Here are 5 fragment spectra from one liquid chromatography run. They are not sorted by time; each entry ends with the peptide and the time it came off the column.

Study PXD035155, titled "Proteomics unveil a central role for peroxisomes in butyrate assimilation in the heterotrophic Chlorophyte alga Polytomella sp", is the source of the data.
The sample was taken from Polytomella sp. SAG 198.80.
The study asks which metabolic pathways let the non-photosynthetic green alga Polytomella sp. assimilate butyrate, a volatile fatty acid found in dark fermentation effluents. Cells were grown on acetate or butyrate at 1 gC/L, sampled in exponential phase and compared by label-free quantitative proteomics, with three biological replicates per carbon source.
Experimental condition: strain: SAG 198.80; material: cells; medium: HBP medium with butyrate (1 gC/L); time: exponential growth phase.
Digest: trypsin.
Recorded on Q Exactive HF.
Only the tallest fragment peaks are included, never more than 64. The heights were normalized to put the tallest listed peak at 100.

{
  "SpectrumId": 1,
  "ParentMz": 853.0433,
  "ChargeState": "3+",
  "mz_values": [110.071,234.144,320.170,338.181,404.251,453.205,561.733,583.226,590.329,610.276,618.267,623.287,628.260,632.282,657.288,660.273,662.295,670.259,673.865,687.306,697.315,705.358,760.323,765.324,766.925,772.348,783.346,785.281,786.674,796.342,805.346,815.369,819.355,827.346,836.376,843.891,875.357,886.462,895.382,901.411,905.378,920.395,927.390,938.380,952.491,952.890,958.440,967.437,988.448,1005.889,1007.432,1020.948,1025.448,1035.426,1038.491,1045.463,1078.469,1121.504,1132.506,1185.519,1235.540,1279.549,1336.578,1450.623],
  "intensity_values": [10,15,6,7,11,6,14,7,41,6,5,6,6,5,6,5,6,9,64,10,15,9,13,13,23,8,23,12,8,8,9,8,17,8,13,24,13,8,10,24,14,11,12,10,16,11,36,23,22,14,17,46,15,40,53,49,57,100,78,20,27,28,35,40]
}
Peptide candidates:
1. VTHN(+0.98)GLC(+57.02)HSDLHM(+15.99)AFDDWGISK [0.98]
Assigned peaks:
  234.144 y2
  404.251 y4
  590.329 y5
  705.358 y6
  967.437 y8
  1038.491 y9
  1185.519 y10
  819.355 y14 2+
  338.181 b3
  453.205 b4
  783.346 b7
  920.395 b8
  1007.432 b9
  561.733 b10 2+
  1235.540 b11
  618.267 b11 2+
  760.323 b13 2+
  320.170 b3-H2O
  765.324 b7-H2O
  110.071 imm H
tR = 29.6 min

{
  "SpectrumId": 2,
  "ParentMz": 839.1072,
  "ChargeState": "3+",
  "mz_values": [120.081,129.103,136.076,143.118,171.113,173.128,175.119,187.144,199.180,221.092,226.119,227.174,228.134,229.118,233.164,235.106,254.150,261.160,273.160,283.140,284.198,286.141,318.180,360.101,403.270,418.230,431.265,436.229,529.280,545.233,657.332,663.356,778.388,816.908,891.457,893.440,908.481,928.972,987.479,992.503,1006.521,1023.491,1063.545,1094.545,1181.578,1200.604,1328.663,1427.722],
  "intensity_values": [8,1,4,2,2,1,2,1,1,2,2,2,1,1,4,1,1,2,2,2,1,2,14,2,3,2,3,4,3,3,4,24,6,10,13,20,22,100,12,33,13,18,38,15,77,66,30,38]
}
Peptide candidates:
1. GLFIIDPQGFVQHATIN(+0.98)NLGFGR [0.98]
Assigned peaks:
  175.119 y1
  436.229 y4
  663.356 y6
  778.388 y7
  891.457 y8
  992.503 y9
  1063.545 y10
  1200.604 y11
  1328.663 y12
  1427.722 y13
  928.972 y17 2+
  171.113 b2
  318.180 b3
  431.265 b4
  143.118 a2
  403.270 a4
  199.180 int(II-CO)
  226.119 int(PQ)
  227.174 int(II)
  228.134 int(VQ)
  229.118 int(ID)
  233.164 int(LF-CO)
  261.160 int(LF)
  283.140 int(PQG)
  657.332 int(PQGFVQ)
  120.081 imm F
tR = 60.3 min

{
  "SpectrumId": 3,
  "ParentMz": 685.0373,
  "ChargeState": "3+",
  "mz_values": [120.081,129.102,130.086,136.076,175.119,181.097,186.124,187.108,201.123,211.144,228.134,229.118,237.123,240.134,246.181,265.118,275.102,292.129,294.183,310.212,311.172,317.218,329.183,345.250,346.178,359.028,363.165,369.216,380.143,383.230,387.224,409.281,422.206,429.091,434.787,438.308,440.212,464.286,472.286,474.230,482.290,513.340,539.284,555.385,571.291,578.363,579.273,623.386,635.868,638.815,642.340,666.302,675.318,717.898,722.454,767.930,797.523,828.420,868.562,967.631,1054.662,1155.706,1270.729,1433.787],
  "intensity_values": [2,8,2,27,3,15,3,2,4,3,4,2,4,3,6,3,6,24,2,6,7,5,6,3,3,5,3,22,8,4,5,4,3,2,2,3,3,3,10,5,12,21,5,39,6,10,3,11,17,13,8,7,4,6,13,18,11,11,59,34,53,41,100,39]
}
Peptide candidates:
1. YQAGVTYN(+0.98)TSVANKPLVVK [0.99]
Assigned peaks:
  246.181 y2
  345.250 y3
  555.385 y5
  797.523 y7
  868.562 y8
  434.787 y8 2+
  967.631 y9
  1054.662 y10
  1155.706 y11
  578.363 y11 2+
  1270.729 y12
  635.868 y12 2+
  1433.787 y13
  767.930 y14 2+
  292.129 b2
  363.165 b3
  129.102 y1-H2O
  130.086 y1-NH3
  275.102 b2-NH3
  187.108 int(SV)
  201.123 int(VT)
  211.144 int(PL)
  228.134 int(AGV)
  237.123 int(TY-CO)
  265.118 int(TY)
  310.212 int(PLV)
  329.183 int(AGVT)
  380.143 int(TYN(+0.98))
  409.281 int(PLVV)
  438.308 int(KPLV)
  136.076 imm Y
tR = 21.3 min

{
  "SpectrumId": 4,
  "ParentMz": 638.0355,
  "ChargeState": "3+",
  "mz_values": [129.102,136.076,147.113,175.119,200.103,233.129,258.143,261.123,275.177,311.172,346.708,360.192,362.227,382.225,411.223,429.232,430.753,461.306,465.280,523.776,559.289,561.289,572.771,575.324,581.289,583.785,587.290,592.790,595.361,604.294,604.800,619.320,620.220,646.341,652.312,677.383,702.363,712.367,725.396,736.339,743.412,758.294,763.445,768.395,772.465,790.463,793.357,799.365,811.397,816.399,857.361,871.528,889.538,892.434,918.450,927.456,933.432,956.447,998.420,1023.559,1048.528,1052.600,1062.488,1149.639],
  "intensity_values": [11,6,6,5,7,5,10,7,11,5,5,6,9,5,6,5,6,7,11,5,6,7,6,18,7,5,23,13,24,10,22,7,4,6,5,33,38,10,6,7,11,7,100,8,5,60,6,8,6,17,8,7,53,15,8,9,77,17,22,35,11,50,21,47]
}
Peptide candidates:
1. AQVKPAPAPYVLTDVSKK [0.99]
Assigned peaks:
  147.113 y1
  461.306 y4
  677.383 y6
  790.463 y7
  889.538 y8
  1052.600 y9
  1149.639 y10
  575.324 y10 2+
  743.412 y14 2+
  200.103 b2
  595.361 b6
  346.708 b7 2+
  763.445 b8
  382.225 b8 2+
  430.753 b9 2+
  1023.559 b10
  129.102 y1-H2O
  772.465 y7-H2O
  871.528 y8-H2O
  233.129 int(PY-CO)
  261.123 int(PY)
  360.192 int(PYV)
  429.232 int(VLTD)
  136.076 imm Y
tR = 16.9 min

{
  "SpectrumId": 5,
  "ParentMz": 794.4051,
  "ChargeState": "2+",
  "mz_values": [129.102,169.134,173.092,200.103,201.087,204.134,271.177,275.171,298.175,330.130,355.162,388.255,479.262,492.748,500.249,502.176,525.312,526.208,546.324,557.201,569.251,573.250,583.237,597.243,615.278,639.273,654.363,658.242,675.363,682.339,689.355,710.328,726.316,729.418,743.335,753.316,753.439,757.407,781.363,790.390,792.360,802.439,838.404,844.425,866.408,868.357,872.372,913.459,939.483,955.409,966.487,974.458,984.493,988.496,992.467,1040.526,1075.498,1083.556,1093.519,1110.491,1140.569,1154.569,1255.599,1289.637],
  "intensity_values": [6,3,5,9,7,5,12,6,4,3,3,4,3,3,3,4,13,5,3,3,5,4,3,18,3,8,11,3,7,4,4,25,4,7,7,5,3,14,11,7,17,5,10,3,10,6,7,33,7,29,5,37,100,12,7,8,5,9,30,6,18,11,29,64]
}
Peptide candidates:
1. AAGVPVTW(+15.99)DEQTIGK [0.90]
Assigned peaks:
  204.134 y2
  546.324 y5
  675.363 y6
  790.390 y7
  992.467 y8
  1093.519 y9
  1289.637 y11
  200.103 b3
  129.102 y1-H2O
  974.458 y8-H2O
  1075.498 y9-H2O
  298.175 int(PVT)
  500.249 int(PVTW(+15.99))
  615.278 int(PVTW(+15.99)D)
tR = 18.0 min